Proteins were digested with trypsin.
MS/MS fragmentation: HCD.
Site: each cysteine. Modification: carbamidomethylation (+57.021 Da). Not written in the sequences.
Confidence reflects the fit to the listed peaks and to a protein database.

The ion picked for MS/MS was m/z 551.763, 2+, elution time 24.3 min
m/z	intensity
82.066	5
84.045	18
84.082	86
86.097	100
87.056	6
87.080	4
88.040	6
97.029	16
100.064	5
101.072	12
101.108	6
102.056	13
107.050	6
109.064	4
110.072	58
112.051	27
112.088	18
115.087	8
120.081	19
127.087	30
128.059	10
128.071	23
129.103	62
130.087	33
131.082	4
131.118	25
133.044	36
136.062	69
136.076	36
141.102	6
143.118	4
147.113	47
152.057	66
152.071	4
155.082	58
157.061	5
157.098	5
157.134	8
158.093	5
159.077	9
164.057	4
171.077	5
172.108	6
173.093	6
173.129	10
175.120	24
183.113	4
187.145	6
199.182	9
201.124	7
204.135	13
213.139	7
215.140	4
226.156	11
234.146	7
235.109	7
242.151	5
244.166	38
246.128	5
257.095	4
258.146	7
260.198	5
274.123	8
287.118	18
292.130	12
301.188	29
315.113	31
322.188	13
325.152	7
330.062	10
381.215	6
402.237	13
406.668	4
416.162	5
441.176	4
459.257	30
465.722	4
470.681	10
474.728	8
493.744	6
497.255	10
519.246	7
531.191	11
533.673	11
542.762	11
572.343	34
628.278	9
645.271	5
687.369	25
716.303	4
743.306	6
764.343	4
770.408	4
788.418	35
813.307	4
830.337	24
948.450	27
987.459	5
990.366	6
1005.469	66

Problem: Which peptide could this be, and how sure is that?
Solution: PGCTDLGTGPK
How sure: near certain, 99%

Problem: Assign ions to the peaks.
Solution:
84.082	immonium K-NH3
86.097	immonium L/I
88.040	immonium D
101.108	immonium K
127.087	a2
129.103	y1-H2O
130.087	y1-NH3
133.044	immonium C(cam)
147.113	y1
155.082	b2
226.156	y2-H2O
244.166	y2
287.118	a3
301.188	y3
315.113	b3
402.237	y4
416.162	b4
459.257	y5
465.722	y9-H2O 2+
474.728	y9 2+
531.191	b5
542.762	prec-H2O 2+
572.343	y6
687.369	y7
770.408	y8-H2O
788.418	y8
948.450	y9
987.459	y10-H2O
1005.469	y10

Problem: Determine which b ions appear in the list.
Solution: b2, b3, b4 and b5.

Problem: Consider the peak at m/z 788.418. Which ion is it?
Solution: What appears at m/z 788.418 is y8, namely the last 8 residues (TDLGTGPK), charge 1+.

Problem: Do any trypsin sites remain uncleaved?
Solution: None were missed.